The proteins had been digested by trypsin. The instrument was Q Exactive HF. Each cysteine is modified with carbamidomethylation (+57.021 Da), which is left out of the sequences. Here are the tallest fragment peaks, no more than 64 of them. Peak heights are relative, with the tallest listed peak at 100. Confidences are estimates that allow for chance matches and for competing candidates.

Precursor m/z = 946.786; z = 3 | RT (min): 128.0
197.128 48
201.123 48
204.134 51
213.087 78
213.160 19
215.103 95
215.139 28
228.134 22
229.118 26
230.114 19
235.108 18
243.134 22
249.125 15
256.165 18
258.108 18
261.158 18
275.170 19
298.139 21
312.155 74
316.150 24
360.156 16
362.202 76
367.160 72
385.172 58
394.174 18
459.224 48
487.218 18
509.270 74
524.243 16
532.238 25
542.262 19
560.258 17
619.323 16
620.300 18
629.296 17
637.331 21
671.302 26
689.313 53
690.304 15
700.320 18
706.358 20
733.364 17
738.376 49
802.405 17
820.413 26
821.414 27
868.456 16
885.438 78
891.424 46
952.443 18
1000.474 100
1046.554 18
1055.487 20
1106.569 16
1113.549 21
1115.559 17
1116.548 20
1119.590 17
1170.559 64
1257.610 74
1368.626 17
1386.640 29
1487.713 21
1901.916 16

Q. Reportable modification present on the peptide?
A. Modifications to report: none.

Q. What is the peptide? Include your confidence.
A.
  DVTSFPDVFTELTESGIDFTQFSAGK [near certain, 99%]

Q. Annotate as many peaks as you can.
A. y2 at 204.13; y3 at 275.17; y4 at 362.20; y5 at 509.27; y6 at 637.33; y7 at 738.38; y8 at 885.44; y9 at 1000.47; y10 at 1113.55; y11 at 1170.56; y12 at 1257.61; y13 at 1386.64; y14 at 1487.71; b2 at 215.10; b3 at 316.15; y6-H2O at 619.32; y6-NH3 at 620.30; y13-H2O at 1368.63; b3-H2O at 298.14; b4-H2O at 385.17; b5-H2O at 532.24; b6-H2O at 629.30; internal LT-H2O at 197.13; internal VT at 201.12; internal PD at 213.09; internal LT at 215.14; internal ID at 229.12; internal TQ at 230.11; internal SF at 235.11; internal EL at 243.13; internal FT at 249.13; internal PDV at 312.16; internal FPD at 360.16; internal FPDV at 459.22; internal PDVFTE at 689.31

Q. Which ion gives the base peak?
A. Ion: y9. m/z: 1000.474. Corresponds to the last 9 residues (DFTQFSAGK), charge 1+.

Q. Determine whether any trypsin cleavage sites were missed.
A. It has none.

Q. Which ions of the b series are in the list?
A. b2 and b3.